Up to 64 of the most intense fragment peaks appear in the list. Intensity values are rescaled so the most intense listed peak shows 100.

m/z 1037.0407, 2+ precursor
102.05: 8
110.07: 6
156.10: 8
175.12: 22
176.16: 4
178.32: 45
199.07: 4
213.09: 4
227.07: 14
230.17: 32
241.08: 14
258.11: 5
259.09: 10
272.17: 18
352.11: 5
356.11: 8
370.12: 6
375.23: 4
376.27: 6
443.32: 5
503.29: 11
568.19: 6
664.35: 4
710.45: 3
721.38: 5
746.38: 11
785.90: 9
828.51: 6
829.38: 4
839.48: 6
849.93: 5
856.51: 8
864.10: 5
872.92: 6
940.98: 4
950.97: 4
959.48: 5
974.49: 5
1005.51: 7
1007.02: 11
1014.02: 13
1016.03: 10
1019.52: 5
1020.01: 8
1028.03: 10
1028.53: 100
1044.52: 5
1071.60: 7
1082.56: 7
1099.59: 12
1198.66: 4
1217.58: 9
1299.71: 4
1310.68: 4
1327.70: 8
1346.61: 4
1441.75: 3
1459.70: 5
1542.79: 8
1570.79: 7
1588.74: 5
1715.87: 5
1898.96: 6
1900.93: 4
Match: [TMT6plex]-VRELENEVENEQK[Lactyl]R
Probability: 0.75
Other contenders: another sequence or form, 0.25
Annotated peaks:
m/z 1028.53: prec-NH3^2+
m/z 230.17: tag ion
m/z 175.12: y1
m/z 1099.59: b7
m/z 746.38: y5
m/z 503.29: y3
m/z 1028.03: prec-H2O^2+
m/z 785.90: b11^2+
m/z 1217.58: y9
m/z 1542.79: a11
m/z 102.05: E immonium
m/z 856.51: b5
m/z 1327.70: b9
m/z 1570.79: b11
m/z 1082.56: b7-NH3
m/z 1071.60: a7
m/z 1898.96: b13
m/z 839.48: b5-NH3
m/z 828.51: a5
m/z 872.92: y13^2+
m/z 849.93: b12^2+
m/z 1459.70: y11
m/z 258.11: int EQ
m/z 721.38: b10^2+
m/z 1588.74: y12
m/z 974.49: y7
m/z 1346.61: y10
m/z 1198.66: b8
m/z 1299.71: a9
m/z 664.35: b9^2+
m/z 940.98: b13-H2O^2+
m/z 375.23: y2
m/z 1310.68: b9-NH3
m/z 1441.75: b10

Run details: The sample under study is from Mus musculus. Experimental condition: strain: C57BL/6J; material: quadriceps muscle; extract: TiO2 phosphopeptide enrichment (acetyl-lysine flow-through); sex: female; mixed groups: young, aged, aged + Corylin, pooled reference. Digestion was done with trypsin. Tandem mass spectra were obtained on Orbitrap Fusion Lumos.